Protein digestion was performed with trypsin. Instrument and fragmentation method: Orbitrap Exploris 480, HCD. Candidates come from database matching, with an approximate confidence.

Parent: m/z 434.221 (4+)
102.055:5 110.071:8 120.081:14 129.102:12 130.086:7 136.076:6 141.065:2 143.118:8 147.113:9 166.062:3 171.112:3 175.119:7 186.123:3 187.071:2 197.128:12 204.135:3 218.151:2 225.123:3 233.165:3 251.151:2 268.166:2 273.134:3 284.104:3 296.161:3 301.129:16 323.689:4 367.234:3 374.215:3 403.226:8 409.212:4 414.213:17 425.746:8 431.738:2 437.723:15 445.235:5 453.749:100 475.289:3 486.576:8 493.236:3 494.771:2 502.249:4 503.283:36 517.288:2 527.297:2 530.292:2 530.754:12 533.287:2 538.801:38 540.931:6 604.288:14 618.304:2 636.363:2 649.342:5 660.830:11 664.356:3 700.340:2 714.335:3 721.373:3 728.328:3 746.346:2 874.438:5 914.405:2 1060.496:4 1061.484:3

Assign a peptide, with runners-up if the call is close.
IYHIFGEGGGEREAAK
Estimated confidence: confident, 99%

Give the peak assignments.
  414.21 b3
  437.72 y9 2+
  604.29 y12 2+
  120.08 immonium F
  530.75 y11 2+
  129.10 y1-H2O
  660.83 y13 2+
  147.11 y1
  486.58 y14 3+
  110.07 immonium H
  130.09 y1-NH3
  540.93 y15 3+
  136.08 immonium Y
  874.44 y9
  102.06 immonium E
  1060.50 y11
  409.21 y8 2+
  502.25 y10 2+
  493.24 y10-H2O 2+
  714.34 b13-H2O 2+
  218.15 y2
  527.30 b4

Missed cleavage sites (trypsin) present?
1, on the C-terminal side of R12.

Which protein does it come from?
Iron-sulfur cluster carrier protein (Amuc_2037, B2UP76), residues 290 to 305.